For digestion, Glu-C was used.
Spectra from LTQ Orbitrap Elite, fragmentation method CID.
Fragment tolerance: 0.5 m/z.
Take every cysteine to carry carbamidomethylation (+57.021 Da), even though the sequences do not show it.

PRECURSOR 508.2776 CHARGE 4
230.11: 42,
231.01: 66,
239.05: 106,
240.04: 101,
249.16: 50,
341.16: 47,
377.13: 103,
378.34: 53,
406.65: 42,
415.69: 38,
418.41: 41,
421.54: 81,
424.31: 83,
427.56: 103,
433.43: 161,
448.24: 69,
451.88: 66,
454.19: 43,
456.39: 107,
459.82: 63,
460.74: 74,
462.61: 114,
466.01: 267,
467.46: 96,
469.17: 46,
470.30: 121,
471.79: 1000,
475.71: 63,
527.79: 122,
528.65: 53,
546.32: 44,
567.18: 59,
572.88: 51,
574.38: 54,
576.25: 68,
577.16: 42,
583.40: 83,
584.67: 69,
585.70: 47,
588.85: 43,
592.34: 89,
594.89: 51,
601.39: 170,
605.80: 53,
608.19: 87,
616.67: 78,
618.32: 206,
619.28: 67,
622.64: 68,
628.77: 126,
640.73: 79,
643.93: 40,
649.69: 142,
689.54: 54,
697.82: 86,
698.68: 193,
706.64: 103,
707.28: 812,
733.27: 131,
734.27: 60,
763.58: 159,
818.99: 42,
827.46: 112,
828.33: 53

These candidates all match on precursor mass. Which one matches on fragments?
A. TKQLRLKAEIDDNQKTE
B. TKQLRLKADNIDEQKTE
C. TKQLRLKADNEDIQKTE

C
How many b and y ions does each candidate match? 15 for A, 17 for B and 19 for C.

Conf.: firm, 99%
Labelled peaks:
| m/z | ion |
|---|---|
| 230.11 | b2 |
| 231.01 | y2-18 |
| 249.16 | y2 |
| 341.16 | b3-17 |
| 377.13 | y3 |
| 433.43 | b11^3+ |
| 454.19 | b4-17 |
| 470.30 | b8^2+ |
| 471.79 | b12^3+ |
| 527.79 | b9^2+ |
| 618.32 | y5 |
| 619.28 | y5 M+1 |
| 649.69 | b11^2+ |
| 697.82 | b12-18^2+ |
| 707.28 | b12^2+ |
| 733.27 | y6 |
| 734.27 | y6 M+1 |
| 763.58 | b13^2+ |
| 827.46 | b14^2+ |